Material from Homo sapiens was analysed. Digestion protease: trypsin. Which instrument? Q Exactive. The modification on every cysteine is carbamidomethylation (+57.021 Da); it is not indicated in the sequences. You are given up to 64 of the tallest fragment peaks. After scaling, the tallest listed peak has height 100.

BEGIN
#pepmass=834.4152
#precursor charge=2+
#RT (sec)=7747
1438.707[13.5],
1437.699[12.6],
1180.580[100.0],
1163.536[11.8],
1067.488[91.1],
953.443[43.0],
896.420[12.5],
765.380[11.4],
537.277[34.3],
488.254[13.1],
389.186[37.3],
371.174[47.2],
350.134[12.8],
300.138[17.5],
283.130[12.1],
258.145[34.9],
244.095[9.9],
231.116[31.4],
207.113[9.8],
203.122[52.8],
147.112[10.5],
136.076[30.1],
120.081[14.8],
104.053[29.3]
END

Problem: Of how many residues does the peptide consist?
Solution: 15 residues long.

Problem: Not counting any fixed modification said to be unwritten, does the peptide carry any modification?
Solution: The answer is no.

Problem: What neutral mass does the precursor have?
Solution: First m/z − 1.00728, then × 2: 1666.816 Da.

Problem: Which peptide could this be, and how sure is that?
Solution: MVSAVLNGMLDQSFR
Posterior probability: 0.99

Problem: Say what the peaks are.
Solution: 104.053 imm M, 120.081 imm F, 203.122 a2, 231.116 b2, 258.145 int. VSA, 300.138 b3-H2O, 371.174 b4-H2O, 389.186 b4, 488.254 b5, 537.277 y4, 765.380 y6, 896.420 y7, 953.443 y8, 1067.488 y9, 1163.536 y10-NH3, 1180.580 y10, 1437.699 y13, 1438.707 y13 M+1

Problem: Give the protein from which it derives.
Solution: DNA-dependent protein kinase catalytic subunit (PRKDC, P78527), residues 1592 to 1606.

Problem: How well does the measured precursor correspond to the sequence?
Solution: The calculated value is m/z 834.4158, and the resulting error is -0.7 ppm.

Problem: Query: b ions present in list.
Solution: b2, b4 and b5.

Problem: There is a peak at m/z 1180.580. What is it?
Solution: m/z 1180.580 is identified as y10, representing the last 10 residues (LNGMLDQSFR), charge 1+.